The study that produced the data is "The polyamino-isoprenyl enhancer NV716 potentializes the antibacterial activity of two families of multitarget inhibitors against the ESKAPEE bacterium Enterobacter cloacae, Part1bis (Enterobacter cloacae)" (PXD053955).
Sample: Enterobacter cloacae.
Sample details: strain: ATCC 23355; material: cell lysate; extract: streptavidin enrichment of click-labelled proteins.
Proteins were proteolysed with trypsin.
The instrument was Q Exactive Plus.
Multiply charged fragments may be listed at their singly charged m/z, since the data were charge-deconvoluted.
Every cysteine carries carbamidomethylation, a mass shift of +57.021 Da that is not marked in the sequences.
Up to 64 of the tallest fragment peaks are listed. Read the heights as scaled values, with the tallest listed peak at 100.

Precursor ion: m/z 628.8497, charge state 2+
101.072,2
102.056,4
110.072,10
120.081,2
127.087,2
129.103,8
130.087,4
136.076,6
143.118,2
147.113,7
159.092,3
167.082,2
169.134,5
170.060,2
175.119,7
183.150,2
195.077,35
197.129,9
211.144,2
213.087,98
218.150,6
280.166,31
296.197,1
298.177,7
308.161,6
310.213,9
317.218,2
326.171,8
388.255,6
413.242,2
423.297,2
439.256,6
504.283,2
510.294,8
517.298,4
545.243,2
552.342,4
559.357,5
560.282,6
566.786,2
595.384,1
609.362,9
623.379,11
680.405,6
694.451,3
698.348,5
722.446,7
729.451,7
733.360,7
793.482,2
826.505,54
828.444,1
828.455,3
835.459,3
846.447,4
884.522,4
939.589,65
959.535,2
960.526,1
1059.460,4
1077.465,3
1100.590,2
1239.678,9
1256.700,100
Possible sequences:
1. RSELPDTLGLR (confidence 0.55)
Assignments: imm. E 102.056, y1 175.119, y5 559.357, b6 698.348, y8 884.522, y10 1100.590, precursor 1256.700